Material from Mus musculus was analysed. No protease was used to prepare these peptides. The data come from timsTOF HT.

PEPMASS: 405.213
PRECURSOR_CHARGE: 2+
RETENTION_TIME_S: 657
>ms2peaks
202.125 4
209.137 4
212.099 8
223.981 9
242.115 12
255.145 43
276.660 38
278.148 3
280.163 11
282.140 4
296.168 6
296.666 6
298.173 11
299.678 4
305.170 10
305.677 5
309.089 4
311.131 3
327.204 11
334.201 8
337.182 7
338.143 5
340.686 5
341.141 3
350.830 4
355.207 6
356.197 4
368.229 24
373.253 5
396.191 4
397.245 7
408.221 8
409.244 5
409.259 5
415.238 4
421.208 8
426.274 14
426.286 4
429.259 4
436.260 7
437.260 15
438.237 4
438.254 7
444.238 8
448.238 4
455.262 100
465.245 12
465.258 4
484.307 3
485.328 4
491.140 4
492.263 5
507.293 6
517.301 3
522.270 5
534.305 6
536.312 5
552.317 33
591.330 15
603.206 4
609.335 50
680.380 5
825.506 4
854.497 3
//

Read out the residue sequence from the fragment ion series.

At charge 2+, a precursor m/z of 405.213 gives a neutral mass of 808.411 Da.

y ions, from the C-terminus, starting at water plus a proton (19.018):
y2 255.145: +236.127 = perhaps H + V (order unknown)
y3 368.229: +113.084 = L/I
y4 455.262: +87.033 = S
y5 552.317: +97.055 = P
y6 609.335: +57.018 = G
y7 680.380: +71.045 = A
Step from the last y ion to MH+: 129.04 = E

So far the sequence reads EAGPSL[236.127], with masses in place of the unread parts. I and L are not distinguished.

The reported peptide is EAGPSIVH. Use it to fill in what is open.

236.127 = VH (calculated 236.127)
The whole peptide comes to 808.408 Da, against 808.411 measured.

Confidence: 0.99
Explained peaks:
mz,ion
455.262,y4+
609.335,y6+
255.145,y2+
276.660,y5++
552.317,y5+
368.229,y3+
591.330,y6-H2O+
242.115,int. GPS
298.173,int. PSI
305.170,y6++
397.245,int. PSIV
534.305,y5-H2O+
296.168,y6-H2O++
680.380,y7+
340.686,y7++